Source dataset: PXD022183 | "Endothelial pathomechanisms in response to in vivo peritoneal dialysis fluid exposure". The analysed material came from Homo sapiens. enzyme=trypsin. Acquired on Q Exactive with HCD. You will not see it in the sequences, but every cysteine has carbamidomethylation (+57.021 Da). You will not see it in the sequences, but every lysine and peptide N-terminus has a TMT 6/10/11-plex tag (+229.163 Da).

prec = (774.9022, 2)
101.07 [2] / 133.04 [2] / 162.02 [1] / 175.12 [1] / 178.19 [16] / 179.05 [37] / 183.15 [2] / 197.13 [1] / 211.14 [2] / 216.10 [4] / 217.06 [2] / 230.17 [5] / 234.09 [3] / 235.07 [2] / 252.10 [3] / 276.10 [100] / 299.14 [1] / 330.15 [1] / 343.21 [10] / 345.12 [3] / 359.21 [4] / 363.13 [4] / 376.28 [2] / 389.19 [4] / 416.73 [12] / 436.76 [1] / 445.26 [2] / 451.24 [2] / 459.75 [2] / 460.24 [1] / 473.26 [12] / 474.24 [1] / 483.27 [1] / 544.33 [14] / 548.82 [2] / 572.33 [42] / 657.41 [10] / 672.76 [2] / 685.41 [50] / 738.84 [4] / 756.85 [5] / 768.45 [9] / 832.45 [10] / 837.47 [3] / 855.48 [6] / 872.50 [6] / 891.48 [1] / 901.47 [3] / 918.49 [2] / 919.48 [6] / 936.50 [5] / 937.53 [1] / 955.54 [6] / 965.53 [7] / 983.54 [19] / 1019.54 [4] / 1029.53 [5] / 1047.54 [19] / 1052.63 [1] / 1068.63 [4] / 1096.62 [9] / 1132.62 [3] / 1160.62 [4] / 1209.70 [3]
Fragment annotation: 101.07 (imm. Q), 133.04 (imm. C(cam)), 179.05 (y1), 183.15 (internal LP-CO), 211.14 (internal LP), 216.10 (internal SQ), 217.06 (internal M[+15.9949]S-H2O), 230.17 (whole tag), 235.07 (internal M[+15.9949]S), 276.10 (y2), 345.12 (internal M[+15.9949]SQ-H2O), 359.21 (b1), 363.13 (internal M[+15.9949]SQ), 389.19 (y3), 445.26 (a2), 473.26 (b2), 474.24 (internal NVIM[+15.9949]), 544.33 (a3), 572.33 (b3), 657.41 (a4), 685.41 (b4), 768.45 (b5-CH4SO), 832.45 (b5), 855.48 (b6-CH4SO), 891.48 (a6), 901.47 (b6-H2O), 919.48 (b6), 983.54 (b7-CH4SO), 1019.54 (a7), 1029.53 (b7-H2O), 1047.54 (b7), 1096.62 (b8-CH4SO), 1132.62 (a8), 1160.62 (b8), 1209.70 (b9-CH4SO)
Shortlist:
* ENVIM[+15.9949]SQILPC [99%]
Calculated mass: 1547.7890 Da; Error: +0.5 ppm; Explained intensity: 79%; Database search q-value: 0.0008; Species: Homo sapiens; Measured neutral mass: 1547.790 Da; Cleavage: one end was not made by the enzyme; Residues whose order the peaks leave open: none